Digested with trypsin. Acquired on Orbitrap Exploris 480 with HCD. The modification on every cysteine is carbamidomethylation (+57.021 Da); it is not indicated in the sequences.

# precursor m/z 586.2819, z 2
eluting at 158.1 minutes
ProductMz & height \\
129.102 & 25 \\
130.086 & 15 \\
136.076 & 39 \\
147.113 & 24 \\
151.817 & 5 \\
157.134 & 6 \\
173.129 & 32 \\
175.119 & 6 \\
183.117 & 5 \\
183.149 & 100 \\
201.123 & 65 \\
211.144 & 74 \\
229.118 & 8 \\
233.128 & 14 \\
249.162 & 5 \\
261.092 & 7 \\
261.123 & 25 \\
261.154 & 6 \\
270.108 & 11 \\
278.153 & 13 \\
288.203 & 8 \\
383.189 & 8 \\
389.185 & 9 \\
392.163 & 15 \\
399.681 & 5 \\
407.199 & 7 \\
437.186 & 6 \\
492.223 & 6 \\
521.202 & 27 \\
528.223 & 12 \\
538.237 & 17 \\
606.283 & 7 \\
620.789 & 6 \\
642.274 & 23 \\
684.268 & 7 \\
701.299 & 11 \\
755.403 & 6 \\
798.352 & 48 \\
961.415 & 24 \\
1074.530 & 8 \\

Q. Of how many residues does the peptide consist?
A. 9 residues.

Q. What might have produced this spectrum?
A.
* PLYPYMEMK (0.99)

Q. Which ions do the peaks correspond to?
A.
* 129.102 = y1-H2O
* 130.086 = y1-NH3
* 136.076 = immonium Y
* 147.113 = y1
* 183.149 = a2
* 211.144 = b2
* 261.092 = int ME
* 261.123 = y2-NH3
* 278.153 = y2
* 389.185 = y3-H2O
* 392.163 = int PYM
* 399.681 = y6^2
* 407.199 = y3
* 538.237 = y4
* 684.268 = y5-NH3
* 701.299 = y5
* 798.352 = y6
* 961.415 = y7

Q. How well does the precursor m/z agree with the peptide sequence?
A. Calculated m/z: 586.2799; error: +3.3 ppm.

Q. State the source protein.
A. Muconolactone Delta-isomerase (catC2, Q1LE87), residues 72 to 80.

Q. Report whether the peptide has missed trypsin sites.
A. No missed cleavages.

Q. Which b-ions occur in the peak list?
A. b2.